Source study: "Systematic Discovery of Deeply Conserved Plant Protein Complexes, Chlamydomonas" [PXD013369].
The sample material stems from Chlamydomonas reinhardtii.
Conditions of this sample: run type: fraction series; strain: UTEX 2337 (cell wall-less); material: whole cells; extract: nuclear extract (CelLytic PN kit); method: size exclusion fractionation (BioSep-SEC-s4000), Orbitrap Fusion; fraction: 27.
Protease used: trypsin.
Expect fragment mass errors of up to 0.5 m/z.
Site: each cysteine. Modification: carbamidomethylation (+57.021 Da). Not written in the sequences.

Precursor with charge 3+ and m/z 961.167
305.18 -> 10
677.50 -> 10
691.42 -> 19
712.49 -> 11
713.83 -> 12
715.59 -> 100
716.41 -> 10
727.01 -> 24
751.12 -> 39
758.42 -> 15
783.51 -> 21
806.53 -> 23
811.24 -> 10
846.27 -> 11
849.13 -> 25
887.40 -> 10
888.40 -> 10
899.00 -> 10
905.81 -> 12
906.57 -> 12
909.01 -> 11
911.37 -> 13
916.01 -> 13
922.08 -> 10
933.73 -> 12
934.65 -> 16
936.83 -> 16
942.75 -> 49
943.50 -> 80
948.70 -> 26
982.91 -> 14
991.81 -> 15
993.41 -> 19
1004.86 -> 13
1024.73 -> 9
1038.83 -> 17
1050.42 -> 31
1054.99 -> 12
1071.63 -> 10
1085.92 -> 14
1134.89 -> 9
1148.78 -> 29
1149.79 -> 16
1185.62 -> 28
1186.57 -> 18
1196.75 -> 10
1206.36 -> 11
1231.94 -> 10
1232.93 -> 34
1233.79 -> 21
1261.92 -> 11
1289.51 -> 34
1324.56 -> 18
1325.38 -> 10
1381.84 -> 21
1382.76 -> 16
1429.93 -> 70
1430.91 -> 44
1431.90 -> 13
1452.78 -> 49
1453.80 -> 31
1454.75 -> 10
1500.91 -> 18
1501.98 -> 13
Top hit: EGGQVQLAQCNPVAPALDQVFQLIASK
Estimated probability: 99%
Molecular formula: C126H205N35O40S
Calculated monoisotopic mass: 2880.4804 Da
Intensity explained: 61%
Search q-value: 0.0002
From protein: Uncharacterized protein (CHLRE_09g387949v5, A8J135)
Residues: 388-414
Taxon: Chlamydomonas reinhardtii
Observed mass: 2880.479 Da
Stretches of unproven order: E1-V5, Q6-L7, Q9-C10, P12-V13, P15-A16, D18-V20, F21-L23, A25-K27
Ion assignments: 305.18 y3, 806.53 y7, 1148.78 y10, 1261.92 y11, 1429.93 y13, 715.59 y13(2+), 1500.91 y14, 751.12 y14(2+), 849.13 y16(2+), 1050.42 y19(2+), 1085.92 y20(2+), 1206.36 y22(2+), 712.49 b7, 783.51 b8, 1071.63 b10, 1185.62 b11, 1381.84 b13, 691.42 b13(2+), 1452.78 b14, 727.01 b14(2+), 811.24 b16(2+), 1038.83 b20(2+), 1232.93 b23(2+), 1289.51 b24(2+), 916.01 b18-H2O(2+), 1149.79 y10 iso1, 1186.57 b11 iso1, 1382.76 b13 iso1, 1430.91 y13 iso1, 1453.80 b14 iso1, 1501.98 y14 iso1